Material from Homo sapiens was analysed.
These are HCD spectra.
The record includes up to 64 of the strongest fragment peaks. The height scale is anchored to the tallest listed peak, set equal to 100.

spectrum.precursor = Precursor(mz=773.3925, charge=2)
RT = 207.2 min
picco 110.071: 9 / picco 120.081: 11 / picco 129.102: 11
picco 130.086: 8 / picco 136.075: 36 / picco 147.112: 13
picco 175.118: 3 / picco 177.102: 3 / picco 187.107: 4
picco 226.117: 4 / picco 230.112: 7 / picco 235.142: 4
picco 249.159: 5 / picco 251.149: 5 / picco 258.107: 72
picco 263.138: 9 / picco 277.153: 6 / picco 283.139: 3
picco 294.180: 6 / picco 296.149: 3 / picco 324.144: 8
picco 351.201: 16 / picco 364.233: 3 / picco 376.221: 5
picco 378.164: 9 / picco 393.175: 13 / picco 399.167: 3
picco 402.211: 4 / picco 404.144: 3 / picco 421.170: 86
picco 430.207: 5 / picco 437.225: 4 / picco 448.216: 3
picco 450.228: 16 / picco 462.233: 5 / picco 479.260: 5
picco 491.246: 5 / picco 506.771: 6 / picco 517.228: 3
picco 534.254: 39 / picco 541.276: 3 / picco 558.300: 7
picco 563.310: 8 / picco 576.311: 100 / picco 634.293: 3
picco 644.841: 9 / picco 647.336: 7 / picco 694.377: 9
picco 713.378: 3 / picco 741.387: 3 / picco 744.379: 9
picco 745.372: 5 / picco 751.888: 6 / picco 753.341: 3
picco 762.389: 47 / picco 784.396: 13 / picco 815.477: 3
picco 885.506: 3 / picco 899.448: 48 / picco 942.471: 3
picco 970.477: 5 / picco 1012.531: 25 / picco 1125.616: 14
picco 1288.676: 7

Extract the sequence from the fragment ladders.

The precursor appears at m/z 773.3925 with charge 2+; its neutral mass is 1544.770 Da.

The y ladder begins at 19.018 (water plus a proton) and is read from the C-terminus:
y1 147.112: +128.094 = K
y2 294.180: +147.068 = F
y3 351.201: +57.021 = G
y4 479.260: +128.059 = Q
y5 576.311: +97.051 = P
y6 762.389: +186.078 = W
y7 899.448: +137.059 = H
y8 1012.531: +113.083 = L/I
y9 1125.616: +113.085 = L/I
y10 1288.676: +163.060 = Y
Last y ion to whole peptide (MH+): 257.10 = tentatively A + W, or C(+57.02) + P, or E + Q, order unknown

b series (read from the N-terminus; start 1.007, a proton):
b2 258.107: +257.100 = tentatively A + W, or C(+57.02) + P, or E + Q, order unknown
b3 421.170: +163.063 = Y
b4 534.254: +113.084 = L/I
b5 647.336: +113.082 = L/I
b6 784.396: +137.060 = H
b7 970.477: +186.081 = W

Reading, N- to C-terminus: <257.100>YLLHWPQGFK (unresolved stretches are given as masses). Each L may be isoleucine.

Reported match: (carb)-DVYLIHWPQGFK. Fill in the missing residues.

257.100 Da is (carb)-DV, whose residues add up to 257.101.
Its calculated mass is 1544.778 Da, and the precursor gives 1544.770.

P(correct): 99%
Fragment assignments: 147.112: y1, 294.180: y2, 351.201: y3, 479.260: y4, 576.311: y5, 762.389: y6, 899.448: y7, 450.228: y7^2, 1012.531: y8, 506.771: y8^2, 1125.616: y9, 563.310: y9^2, 1288.676: y10, 644.841: y10^2, 694.377: y11^2, 258.107: b2, 421.170: b3, 534.254: b4, 647.336: b5, 784.396: b6, 970.477: b7, 129.102: y1-H2O, 130.086: y1-NH3, 277.153: y2-NH3, 462.233: y4-NH3, 230.112: a2, 393.175: a3, 226.117: int(PQ), 235.142: int(VY-CO), 251.149: int(IH), 263.138: int(VY), 283.139: int(PQG), 296.149: int(HW-CO), 324.144: int(HW), 364.233: int(LIH), 376.221: int(VYL), 430.207: int(PQGF), 437.225: int(IHW), 110.071: imm H, 120.081: imm F, 136.075: imm Y